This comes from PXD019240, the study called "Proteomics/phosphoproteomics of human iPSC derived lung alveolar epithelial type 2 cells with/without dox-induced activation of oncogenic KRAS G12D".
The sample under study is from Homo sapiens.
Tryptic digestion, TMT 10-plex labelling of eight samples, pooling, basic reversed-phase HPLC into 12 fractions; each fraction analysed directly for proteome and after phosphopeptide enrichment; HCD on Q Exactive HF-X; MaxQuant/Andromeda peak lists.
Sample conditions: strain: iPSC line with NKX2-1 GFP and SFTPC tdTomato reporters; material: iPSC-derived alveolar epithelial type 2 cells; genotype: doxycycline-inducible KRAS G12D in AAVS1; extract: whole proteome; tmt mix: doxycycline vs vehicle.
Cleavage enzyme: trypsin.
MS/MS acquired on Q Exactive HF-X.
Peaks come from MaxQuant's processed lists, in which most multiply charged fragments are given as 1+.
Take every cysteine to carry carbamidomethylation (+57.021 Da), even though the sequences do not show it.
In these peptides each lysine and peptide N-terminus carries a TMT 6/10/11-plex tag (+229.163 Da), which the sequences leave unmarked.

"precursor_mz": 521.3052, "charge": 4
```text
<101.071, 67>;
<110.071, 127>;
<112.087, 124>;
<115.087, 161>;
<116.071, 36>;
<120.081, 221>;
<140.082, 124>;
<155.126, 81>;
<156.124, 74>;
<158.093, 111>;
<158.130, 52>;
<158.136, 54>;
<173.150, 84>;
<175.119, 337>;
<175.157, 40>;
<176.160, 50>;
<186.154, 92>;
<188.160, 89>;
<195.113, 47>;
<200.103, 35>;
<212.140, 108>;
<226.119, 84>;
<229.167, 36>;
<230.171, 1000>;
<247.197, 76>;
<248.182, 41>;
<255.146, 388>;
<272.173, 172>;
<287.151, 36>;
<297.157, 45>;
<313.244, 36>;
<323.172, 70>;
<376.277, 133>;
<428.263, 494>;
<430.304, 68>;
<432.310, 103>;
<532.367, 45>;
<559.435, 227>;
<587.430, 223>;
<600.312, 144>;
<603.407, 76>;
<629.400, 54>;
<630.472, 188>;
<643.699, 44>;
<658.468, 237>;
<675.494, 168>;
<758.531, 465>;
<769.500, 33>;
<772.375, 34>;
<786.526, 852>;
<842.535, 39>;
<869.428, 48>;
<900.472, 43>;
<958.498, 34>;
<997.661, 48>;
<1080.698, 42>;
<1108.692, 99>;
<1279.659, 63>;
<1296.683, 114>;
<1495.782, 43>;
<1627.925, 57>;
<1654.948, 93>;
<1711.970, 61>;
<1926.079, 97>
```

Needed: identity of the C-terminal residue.
Arginine (R)

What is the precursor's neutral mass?
2081.192 Da, from (m/z − 1.00728) × 4.

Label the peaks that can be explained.
y1 +R 175.119, y2 +P 272.173, y4 +GV 428.263, y6 +GD 600.312, y12 1296.683, y14 +AQ 1495.782, b1 +K 587.430, b2 +A 658.468, b3 +Q 786.526, b6 +PPQ 1108.692, b11 1654.948, b12 +G 1711.970, y1-NH3 158.093, y2-NH3 255.146, y12-NH3 1279.659, b3-NH3 769.500, a1 559.435, a2 630.472, a3 758.531, a6 1080.698, int(PP) 195.113, int(AQ) 200.103, int(QP) 226.119, int(AQP) 297.157, int(QPP) 323.172, imm Q 101.071, imm R-NH3 112.087, imm F 120.081, cleaved tag 230.171

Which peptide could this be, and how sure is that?
KAQPPQAFRGDGVPR (99%)

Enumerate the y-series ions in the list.
y1, y2, y4, y6, y12 and y14.

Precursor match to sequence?
We calculate m/z 521.3048, so the error is +0.8 ppm.